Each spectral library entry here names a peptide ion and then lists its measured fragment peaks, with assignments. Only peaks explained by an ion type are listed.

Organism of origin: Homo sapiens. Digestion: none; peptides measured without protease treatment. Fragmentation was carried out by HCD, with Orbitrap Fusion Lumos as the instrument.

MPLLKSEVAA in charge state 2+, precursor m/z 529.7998
> {161.092, 0.807} y2
> {201.105, 0.345} a2
> {229.100, 0.254} b2
> {342.184, 0.493} b3
> {449.754, 0.132} b8^2
> {455.271, 0.213} b4
> {464.279, 1.000} y9^2
> {583.364, 0.146} b5
> {604.331, 0.296} y6
> {717.414, 0.756} y7
> {799.442, 0.235} b7
> {830.503, 0.500} y8
> {898.510, 0.428} b8
> {927.549, 0.802} y9
Match probability: 0.99